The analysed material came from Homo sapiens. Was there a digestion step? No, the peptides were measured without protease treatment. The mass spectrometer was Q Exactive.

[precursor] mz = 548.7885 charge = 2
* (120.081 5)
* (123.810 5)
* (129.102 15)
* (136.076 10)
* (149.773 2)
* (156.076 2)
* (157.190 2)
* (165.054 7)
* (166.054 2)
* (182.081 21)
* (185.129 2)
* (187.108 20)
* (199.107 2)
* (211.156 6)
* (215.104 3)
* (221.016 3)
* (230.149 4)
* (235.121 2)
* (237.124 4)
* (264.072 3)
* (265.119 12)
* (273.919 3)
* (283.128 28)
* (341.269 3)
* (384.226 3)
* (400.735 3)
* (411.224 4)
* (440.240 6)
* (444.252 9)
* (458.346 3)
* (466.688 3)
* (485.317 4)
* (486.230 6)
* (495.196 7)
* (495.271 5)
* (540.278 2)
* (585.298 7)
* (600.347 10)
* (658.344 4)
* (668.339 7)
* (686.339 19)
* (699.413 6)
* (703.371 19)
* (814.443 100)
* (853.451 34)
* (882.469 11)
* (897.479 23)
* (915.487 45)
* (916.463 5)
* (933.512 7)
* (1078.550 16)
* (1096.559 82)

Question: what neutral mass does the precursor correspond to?
With 1.00728 as the proton mass, (m/z − 1.00728) × 2 = 1095.562 Da.

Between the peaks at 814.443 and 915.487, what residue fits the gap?
For a gap of 101.044, the match is threonine (T), with residue mass 101.048.

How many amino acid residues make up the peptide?
Length: 9 residues.

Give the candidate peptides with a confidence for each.
#1 DVDRVTKTY | almost certain

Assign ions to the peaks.
immonium Y = 136.076, y1 = 182.081, a2 = 187.108, b2 = 215.104, internal TK = 230.149, y2-H2O = 265.119, y2 = 283.128, y6++ = 384.226, y3 = 411.224, internal RVTK = 485.317, b4 = 486.230, p-NH3++ = 540.278, b5 = 585.298, b6-H2O = 668.339, b6 = 686.339, b7 = 814.443, y7 = 882.469, b8-H2O = 897.479, b8 = 915.487, p = 1096.559

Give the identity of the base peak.
It is b7 at m/z 814.443: the first 7 residues (DVDRVTK), charge 1+.